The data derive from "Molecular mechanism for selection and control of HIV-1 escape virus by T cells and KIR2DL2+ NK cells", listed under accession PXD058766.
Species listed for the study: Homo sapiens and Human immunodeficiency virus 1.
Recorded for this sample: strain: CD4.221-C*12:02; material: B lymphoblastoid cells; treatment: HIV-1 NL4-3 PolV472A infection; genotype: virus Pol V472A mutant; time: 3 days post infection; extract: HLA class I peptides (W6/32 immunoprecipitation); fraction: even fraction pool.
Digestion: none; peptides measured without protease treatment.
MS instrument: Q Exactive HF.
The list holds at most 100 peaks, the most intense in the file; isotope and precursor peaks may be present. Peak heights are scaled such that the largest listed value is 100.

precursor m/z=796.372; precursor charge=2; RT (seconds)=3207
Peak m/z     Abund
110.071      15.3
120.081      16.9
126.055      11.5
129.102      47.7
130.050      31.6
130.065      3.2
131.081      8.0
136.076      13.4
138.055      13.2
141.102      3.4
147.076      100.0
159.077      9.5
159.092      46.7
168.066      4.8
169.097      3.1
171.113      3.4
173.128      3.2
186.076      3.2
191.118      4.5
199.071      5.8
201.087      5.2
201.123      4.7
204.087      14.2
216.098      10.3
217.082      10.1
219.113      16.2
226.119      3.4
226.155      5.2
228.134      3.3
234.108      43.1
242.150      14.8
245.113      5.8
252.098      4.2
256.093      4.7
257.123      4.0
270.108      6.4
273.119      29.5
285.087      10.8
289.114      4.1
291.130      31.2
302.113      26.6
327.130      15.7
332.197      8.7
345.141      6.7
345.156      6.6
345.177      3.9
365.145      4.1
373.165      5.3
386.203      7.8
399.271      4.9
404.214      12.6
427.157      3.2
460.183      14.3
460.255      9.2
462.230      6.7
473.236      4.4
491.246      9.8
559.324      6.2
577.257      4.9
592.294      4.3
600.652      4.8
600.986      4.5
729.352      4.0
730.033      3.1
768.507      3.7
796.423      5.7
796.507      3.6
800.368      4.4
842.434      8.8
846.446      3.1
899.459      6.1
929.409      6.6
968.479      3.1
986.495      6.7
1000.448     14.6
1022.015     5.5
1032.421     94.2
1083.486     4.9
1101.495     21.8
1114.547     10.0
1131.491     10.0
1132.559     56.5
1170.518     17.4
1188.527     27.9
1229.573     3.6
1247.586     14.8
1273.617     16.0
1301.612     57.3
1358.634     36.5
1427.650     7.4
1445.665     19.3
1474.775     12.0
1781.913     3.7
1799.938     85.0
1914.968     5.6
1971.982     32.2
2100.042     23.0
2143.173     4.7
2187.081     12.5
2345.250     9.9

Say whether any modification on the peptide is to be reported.
The answer is no.

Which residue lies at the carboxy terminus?
Q = glutamine.

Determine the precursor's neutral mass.
In daltons, 1590.729, from (m/z − 1.00728) × 2.

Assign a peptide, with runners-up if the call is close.
1) SAWDPSREATSLGSQ | very strong

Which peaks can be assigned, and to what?
130.050 -> y1-NH3 | 131.081 -> a2 | 147.076 -> y1 | 159.077 -> b2 | 159.092 -> immonium W | 171.113 -> int(LG) | 173.128 -> int(SL-CO) | 201.087 -> int(EA) | 201.123 -> int(SL) | 216.098 -> y2-H2O | 217.082 -> y2-NH3 | 234.108 -> y2 | 273.119 -> y3-H2O | 291.130 -> y3 | 302.113 -> int(WD) | 345.156 -> b3 | 345.177 -> int(SLGS) | 386.203 -> y4-H2O | 404.214 -> y4 | 460.183 -> b4 | 473.236 -> y5-H2O | 491.246 -> y5 | 592.294 -> y6 | 800.368 -> b7 | 929.409 -> b8 | 1000.448 -> b9 | 1083.486 -> b10-H2O | 1101.495 -> b10 | 1114.547 -> y11-H2O | 1132.559 -> y11 | 1170.518 -> b11-H2O | 1188.527 -> b11 | 1229.573 -> y12-H2O | 1247.586 -> y12 | 1273.617 -> a12 | 1301.612 -> b12 | 1358.634 -> b13 | 1427.650 -> b14-H2O | 1445.665 -> b14